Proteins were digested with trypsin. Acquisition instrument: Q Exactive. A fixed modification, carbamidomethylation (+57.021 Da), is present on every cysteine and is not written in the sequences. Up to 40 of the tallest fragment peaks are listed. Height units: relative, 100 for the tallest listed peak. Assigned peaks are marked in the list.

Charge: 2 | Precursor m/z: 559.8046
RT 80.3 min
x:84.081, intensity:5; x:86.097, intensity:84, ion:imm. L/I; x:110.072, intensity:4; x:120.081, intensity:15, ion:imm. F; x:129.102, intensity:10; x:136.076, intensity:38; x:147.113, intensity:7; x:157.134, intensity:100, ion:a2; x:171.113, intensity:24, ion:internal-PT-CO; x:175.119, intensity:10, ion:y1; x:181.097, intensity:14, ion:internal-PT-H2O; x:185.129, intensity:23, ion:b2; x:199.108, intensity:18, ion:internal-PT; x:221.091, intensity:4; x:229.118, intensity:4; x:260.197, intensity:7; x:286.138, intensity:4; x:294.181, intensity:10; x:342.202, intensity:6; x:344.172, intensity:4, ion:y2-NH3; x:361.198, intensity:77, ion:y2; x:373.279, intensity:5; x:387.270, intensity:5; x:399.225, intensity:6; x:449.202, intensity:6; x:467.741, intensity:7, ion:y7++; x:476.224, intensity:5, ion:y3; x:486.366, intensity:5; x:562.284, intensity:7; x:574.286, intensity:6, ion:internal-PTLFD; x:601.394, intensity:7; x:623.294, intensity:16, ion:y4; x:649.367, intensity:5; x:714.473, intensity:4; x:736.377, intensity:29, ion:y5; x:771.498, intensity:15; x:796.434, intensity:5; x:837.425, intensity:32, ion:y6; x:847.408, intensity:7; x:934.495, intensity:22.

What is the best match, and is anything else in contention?
ALPTLFDWR (confidence 0.99)

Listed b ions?
b2.

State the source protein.
Dipeptidyl peptidase 1 (DPMN_070775, A0A9D4BP76), residues 224 to 232.

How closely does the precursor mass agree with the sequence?
Calculated m/z: 559.8033; error: +2.3 ppm.